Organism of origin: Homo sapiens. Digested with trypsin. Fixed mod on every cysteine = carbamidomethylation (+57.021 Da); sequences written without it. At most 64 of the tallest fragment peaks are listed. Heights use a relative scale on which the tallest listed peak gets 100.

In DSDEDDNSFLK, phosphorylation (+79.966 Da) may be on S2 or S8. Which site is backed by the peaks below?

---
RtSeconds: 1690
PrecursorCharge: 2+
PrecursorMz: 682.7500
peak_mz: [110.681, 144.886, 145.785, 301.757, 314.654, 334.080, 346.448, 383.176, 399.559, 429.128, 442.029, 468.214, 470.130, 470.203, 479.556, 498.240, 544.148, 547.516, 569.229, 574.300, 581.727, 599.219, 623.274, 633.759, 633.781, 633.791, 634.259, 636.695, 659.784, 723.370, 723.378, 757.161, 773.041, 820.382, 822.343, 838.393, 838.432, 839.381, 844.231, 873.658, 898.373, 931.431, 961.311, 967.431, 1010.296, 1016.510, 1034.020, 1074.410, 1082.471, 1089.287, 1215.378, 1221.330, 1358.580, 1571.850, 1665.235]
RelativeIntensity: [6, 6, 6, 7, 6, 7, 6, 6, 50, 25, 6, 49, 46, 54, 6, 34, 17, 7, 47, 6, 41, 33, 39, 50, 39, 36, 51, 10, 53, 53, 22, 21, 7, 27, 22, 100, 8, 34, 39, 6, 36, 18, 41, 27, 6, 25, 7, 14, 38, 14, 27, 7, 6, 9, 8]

Modification at S2 explains y6 at 723.370, y7 at 838.393 and y9 at 1082.471; modification at S8 does not. The modification is placed on S2, which gives DS[+79.9663]DEDDNSFLK.

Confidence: 99%
Fragment annotation:
838.393 y7
723.370 y6
634.259 precursor-H3PO4++ isotope
633.759 precursor-H3PO4++
1082.471 y9
967.431 y8
820.382 y7-H2O
429.128 b4-H3PO4
757.161 b6
544.148 b5-H3PO4